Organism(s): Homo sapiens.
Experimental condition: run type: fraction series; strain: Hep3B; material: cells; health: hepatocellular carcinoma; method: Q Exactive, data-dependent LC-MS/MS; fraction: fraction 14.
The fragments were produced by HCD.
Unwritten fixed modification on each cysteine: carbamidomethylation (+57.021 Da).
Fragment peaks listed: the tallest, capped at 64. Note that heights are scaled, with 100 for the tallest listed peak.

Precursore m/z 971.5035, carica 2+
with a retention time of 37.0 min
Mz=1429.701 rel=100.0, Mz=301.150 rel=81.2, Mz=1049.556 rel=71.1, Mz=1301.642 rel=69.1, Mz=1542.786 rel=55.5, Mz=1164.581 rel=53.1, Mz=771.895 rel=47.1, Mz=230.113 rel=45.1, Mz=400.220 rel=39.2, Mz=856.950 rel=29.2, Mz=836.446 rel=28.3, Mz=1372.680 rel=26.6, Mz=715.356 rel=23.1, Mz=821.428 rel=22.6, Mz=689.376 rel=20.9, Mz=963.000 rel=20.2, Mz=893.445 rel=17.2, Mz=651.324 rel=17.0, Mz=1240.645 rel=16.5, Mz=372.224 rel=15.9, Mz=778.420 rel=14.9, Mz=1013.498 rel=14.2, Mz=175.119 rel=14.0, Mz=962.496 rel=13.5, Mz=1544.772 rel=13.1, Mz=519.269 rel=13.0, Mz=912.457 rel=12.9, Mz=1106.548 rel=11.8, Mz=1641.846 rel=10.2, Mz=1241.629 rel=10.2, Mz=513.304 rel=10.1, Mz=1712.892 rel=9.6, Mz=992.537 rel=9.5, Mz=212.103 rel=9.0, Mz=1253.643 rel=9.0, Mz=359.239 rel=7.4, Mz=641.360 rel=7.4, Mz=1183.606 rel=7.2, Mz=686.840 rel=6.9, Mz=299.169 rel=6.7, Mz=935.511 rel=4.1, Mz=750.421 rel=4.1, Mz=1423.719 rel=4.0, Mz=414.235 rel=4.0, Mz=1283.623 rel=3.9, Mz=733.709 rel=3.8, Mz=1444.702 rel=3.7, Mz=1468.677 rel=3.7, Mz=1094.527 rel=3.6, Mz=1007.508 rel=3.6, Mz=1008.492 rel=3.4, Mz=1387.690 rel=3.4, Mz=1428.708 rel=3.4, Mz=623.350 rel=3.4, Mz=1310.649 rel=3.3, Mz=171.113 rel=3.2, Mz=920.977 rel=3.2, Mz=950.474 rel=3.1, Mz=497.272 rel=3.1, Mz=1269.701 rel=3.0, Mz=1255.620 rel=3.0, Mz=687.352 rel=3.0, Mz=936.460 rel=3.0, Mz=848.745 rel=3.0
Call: TQAVLGAHDGGVFGLCALR
Match probability: 99%
Mods: only the fixed ones; Elemental formula: C84H136N26O25S; Monoisotopic mass: 1940.9891 Da; Precursor mass error: +1.7 ppm; Intensity explained: 89%; Bond coverage: 17 of 18; From protein: Echinoderm microtubule-associated protein-like 2 (EML2, O95834); Location: 286-304; Taxon: Homo sapiens
Assignments: 171.113 -> int(AV) | 175.119 -> y(1)+ | 212.103 -> b(2)-H2O+ | 230.113 -> b(2)+ | 299.169 -> int(QAV) | 301.150 -> b(3)+ | 359.239 -> y(3)+ | 372.224 -> a(4)+ | 400.220 -> b(4)+ | 513.304 -> b(5)+ | 519.269 -> y(4)+ | 623.350 -> b(7)-H2O+ | 641.360 -> b(7)+ | 651.324 -> y(12)++ | 686.840 -> y(13)++ | 689.376 -> y(6)+ | 715.356 -> y(14)++ | 750.421 -> a(8)+ | 771.895 -> y(15)++ | 778.420 -> b(8)+ | 821.428 -> y(16)++ | 836.446 -> y(7)+ | 856.950 -> y(17)++ | 893.445 -> b(9)+ | 912.457 -> y(18)-NH3++ | 920.977 -> y(18)++ | 935.511 -> y(8)+ | 950.474 -> b(10)+ | 962.496 -> precursor-H2O++ | 963.000 -> precursor-NH3++ | 992.537 -> y(9)+ | 1049.556 -> y(10)+ | 1106.548 -> b(12)+ | 1164.581 -> y(11)+ | 1283.623 -> y(12)-H2O+ | 1301.642 -> y(12)+ | 1310.649 -> b(14)+ | 1372.680 -> y(13)+ | 1423.719 -> b(15)+ | 1429.701 -> y(14)+ | 1542.786 -> y(15)+ | 1641.846 -> y(16)+ | 1712.892 -> y(17)+